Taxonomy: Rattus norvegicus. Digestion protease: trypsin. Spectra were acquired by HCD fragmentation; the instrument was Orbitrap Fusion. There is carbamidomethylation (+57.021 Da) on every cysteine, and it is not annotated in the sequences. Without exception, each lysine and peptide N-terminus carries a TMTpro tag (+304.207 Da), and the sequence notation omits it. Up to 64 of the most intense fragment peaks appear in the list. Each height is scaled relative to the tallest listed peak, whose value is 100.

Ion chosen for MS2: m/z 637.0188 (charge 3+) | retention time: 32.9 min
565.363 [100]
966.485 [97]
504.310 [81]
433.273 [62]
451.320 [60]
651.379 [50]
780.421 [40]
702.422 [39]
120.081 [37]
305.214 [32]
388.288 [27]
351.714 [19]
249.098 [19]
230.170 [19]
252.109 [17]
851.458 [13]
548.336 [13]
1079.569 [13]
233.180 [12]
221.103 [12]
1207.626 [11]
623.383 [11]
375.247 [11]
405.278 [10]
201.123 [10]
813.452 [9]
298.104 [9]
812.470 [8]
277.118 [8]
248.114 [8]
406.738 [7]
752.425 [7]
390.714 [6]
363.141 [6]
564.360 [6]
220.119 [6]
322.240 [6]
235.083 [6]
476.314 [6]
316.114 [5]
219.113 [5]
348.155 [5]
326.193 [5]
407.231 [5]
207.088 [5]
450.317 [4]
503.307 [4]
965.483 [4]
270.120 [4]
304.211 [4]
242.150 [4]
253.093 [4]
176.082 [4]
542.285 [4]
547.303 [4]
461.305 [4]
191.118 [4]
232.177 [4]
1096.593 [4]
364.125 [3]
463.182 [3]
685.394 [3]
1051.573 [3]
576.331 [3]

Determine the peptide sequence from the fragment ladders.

From precursor m/z 637.0188 and charge 3+, the neutral mass comes to 1908.035 Da.

Series: y; read from: C-terminus; start: water plus a proton (19.018):
y1 451.320: +432.302 = K(+304.21)
y2 565.363: +114.043 = N
y3 702.422: +137.059 = H
Subtract the last y ion from the whole peptide (MH+): 1206.62 = a stretch of undetermined residues

Reading the b ions from the N-terminus, with a proton (1.007) as the start:
b1 433.273: +432.266 = Q with the terminal +304.21
b2 504.310: +71.037 = A
b3 651.379: +147.069 = F
b4 780.421: +129.042 = E
b5 851.458: +71.037 = A
b6 966.485: +115.027 = D
b7 1079.569: +113.084 = L/I
b8 1207.626: +128.057 = Q
Going from the last b ion to the whole peptide (MH+ minus water): 683.41 = a stretch of undetermined residues

With a calculated mass of 1908.035 Da, QAFEADIQHNK is the matched peptide. These steps cannot tell L from I.

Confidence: firm
Peak assignments:
- 120.081: immonium F
- 191.118: int(AF-28)
- 219.113: int(AF)
- 242.150: int(IQ)
- 252.109: int(HN)
- 277.118: int(FE)
- 298.104: int(EAD-18)
- 305.214: cleaved tag
- 316.114: int(EAD)
- 348.155: int(AFE)
- 351.714: y3^2+
- 405.278: a1
- 407.231: y4-17^2+
- 433.273: b1
- 451.320: y1
- 463.182: int(FEAD)
- 476.314: a2
- 504.310: b2
- 548.336: y2-17
- 565.363: y2
- 623.383: a3
- 651.379: b3
- 685.394: y3-17
- 702.422: y3
- 752.425: a4
- 780.421: b4
- 812.470: y4-18
- 813.452: y4-17
- 851.458: b5
- 966.485: b6
- 1051.573: a7
- 1079.569: b7
- 1207.626: b8